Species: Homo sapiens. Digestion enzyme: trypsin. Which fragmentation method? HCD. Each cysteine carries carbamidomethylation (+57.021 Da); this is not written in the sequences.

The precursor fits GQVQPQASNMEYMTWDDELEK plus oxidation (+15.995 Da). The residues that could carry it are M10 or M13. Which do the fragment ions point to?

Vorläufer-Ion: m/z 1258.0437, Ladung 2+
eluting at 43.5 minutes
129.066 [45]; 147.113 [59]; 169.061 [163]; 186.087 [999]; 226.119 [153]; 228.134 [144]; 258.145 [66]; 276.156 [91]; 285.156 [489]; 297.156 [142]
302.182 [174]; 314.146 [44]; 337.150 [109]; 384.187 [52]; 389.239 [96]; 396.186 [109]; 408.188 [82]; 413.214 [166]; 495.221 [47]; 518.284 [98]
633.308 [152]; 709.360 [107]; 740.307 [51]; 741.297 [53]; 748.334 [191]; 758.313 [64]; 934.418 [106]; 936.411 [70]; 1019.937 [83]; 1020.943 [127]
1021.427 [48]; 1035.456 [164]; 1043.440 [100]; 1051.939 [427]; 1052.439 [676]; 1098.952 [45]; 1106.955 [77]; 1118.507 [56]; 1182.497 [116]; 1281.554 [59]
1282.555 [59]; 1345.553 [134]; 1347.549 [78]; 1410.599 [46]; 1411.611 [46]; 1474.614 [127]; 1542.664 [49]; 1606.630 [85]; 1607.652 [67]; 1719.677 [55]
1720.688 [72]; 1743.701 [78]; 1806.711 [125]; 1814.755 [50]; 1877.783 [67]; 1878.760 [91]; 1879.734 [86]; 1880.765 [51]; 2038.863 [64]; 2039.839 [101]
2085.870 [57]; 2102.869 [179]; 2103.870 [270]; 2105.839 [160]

The modification lies on M13, hence GQVQPQASNMEYM[Oxidation]TWDDELEK. What is seen for y9 at 1182.497, y10 at 1345.553 and y11 at 1474.614 fits M13 and does not fit M10.

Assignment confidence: near certain
Matched peaks:
y1 147.11
y2 276.16
y3 389.24
y4 518.28
y5 633.31
y6 748.33
y7 934.42
y8 1035.46
y9 1182.50
y10 1345.55
y11 1474.61
y13 1719.68
y14 1806.71
y17 2102.87
y17++ 1051.94
b2 186.09
b3 285.16
b4 413.21
b7 709.36
y2-H2O 258.15
y10-CH4SO 1281.55
y11-CH4SO 1410.60
y17-CH4SO 2038.86
y17-CH4SO++ 1019.94
y18-H2O++ 1106.96
b2-NH3 169.06
b4-NH3 396.19
int QP 226.12
int QV 228.13
int PQA 297.16
int PQAS 384.19
y17++ 13C 1052.44
y10-CH4SO 13C 1282.56
y11-CH4SO 13C 1411.61
y13 13C 1720.69
y17 13C 2103.87